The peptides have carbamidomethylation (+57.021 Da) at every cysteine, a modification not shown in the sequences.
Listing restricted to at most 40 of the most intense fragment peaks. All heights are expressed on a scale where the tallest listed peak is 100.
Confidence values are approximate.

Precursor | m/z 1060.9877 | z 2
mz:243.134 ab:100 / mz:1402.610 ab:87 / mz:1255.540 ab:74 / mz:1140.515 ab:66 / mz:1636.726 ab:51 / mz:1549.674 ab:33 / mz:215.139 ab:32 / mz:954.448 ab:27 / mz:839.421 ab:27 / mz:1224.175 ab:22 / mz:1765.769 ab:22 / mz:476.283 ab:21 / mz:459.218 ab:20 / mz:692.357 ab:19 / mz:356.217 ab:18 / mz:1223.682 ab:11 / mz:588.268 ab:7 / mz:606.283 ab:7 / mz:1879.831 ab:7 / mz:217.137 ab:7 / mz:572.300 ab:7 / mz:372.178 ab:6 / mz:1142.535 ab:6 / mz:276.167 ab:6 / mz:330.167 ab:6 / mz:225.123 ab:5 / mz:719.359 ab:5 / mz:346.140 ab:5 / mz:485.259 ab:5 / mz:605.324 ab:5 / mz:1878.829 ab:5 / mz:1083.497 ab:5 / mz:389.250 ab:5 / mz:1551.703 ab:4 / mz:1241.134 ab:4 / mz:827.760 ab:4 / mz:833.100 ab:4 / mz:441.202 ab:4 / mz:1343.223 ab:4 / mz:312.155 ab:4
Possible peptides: {"IEIESFFDGEDFSESLTR": 0.99}
Modifications: none
Precursor mass error: +1.1 ppm
Explained intensity: 85%
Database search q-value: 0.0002
Stretches of unproven order: I1-E2, T17-R18
Assignments:
ion	m/z
a2	215.139
b2-H2O	225.123
b2	243.134
y2	276.167
internal-IES-H2O	312.155
internal-IES	330.167
b3	356.217
internal-EIE	372.178
y3	389.250
y4	476.283
b4	485.259
y5	605.324
y6	692.357
b6	719.359
y7	839.421
y8	954.448
y9	1083.497
y10	1140.515
y11	1255.540
y12	1402.610
y13	1549.674
y14	1636.726
y15	1765.769
y16	1878.829
y16 isotope	1879.831

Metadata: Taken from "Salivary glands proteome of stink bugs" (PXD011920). The sample: material: salivary glands (mature females); extract: soluble protein, trypsin digest. The digesting enzyme was trypsin. Instrument of acquisition: Q Exactive Plus.